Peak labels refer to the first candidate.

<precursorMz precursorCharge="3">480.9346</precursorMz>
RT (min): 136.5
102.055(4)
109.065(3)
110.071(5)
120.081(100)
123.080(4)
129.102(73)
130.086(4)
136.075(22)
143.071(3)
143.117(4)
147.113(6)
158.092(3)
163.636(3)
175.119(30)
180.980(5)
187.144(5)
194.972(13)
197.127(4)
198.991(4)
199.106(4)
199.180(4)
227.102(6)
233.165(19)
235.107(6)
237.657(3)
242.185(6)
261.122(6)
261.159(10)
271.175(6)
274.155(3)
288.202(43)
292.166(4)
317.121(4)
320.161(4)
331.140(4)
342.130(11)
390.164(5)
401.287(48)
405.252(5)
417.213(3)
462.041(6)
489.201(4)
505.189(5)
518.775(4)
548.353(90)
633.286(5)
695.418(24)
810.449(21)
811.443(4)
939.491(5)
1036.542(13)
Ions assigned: 102.055 [imm(E)], 120.081 [imm(F)], 136.075 [imm(Y)], 158.092 [y1-NH3], 175.119 [y1], 199.106 [PE-CO internal], 227.102 [PE internal], 233.165 [FI-CO internal], 242.185 [b2], 261.122 [YP internal], 261.159 [FI internal], 271.175 [y2-NH3], 288.202 [y2], 292.166 [KY internal], 342.130 [PEN[Deamidated] internal], 390.164 [YPE internal], 401.287 [y3], 405.252 [b3], 505.189 [YPEN[Deamidated] internal], 518.775 [y8 2+], 548.353 [y4], 695.418 [y5], 810.449 [y6], 939.491 [y7], 1036.542 [y8]
Call: IKYPEN[Deamidated]FFILR
Match probability: 50%
Close rivals: IKYPEN[Deamidated]FFLLR, 50%
Observed mass: 1439.782 Da

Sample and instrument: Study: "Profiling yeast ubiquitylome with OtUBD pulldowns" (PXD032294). organism=Saccharomyces cerevisiae. Recorded for this sample: material: whole cell lysate, affinity pulldown eluate; medium: YPD; time: mid-exponential phase. The enzyme used for digestion was trypsin. Instrument of acquisition: Q Exactive.